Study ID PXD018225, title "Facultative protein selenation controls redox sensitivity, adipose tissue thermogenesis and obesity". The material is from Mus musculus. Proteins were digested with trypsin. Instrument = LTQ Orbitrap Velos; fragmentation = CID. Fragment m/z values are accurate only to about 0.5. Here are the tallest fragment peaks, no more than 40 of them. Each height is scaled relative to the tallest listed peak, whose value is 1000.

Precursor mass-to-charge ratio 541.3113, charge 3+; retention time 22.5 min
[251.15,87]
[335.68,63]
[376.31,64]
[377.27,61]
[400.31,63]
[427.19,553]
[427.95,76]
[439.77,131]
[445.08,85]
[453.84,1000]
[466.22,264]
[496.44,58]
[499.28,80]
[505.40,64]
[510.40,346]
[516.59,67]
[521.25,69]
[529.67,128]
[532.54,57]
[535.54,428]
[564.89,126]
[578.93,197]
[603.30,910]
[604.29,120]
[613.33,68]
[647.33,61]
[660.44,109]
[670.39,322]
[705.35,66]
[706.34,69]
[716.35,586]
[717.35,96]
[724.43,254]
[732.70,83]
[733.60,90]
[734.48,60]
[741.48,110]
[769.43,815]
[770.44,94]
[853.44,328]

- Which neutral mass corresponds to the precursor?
  1620.912 Da, i.e. (m/z − 1.00728) × 3.

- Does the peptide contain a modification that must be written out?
  Yes. On the peptide: a TMT 6/10/11-plex tag on the N-terminus.

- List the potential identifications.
  (+229.16)-VAVNGVHLHYQR (prob. 0.99)

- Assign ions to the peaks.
  376.31 [b6-H2O^2+]; 400.31 [b2]; 427.19 [y6^2+]; 453.84 [b7^2+]; 466.22 [y3]; 499.28 [b3]; 505.40 [y8^2+]; 510.40 [b8^2+]; 535.54 [prec-H2O^3+]; 578.93 [b9^2+]; 603.30 [y4]; 604.29 [y4 M+1]; 613.33 [b4]; 647.33 [y11^2+]; 660.44 [b10^2+]; 670.39 [b5]; 716.35 [y5]; 717.35 [y5 M+1]; 724.43 [b11^2+]; 769.43 [b6]; 770.44 [b6 M+1]; 853.44 [y6]

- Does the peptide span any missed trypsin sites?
  There are none.

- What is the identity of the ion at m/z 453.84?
  Assignment for m/z 453.84: b7^2+, i.e. the first 7 residues (VAVNGVH), charge 2+.

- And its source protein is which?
  Serine hydrolase BPHL (Bphl, Q8R164), residues 44 to 55.

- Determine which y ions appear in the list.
  y3, y4, y5, y6, y8 and y11.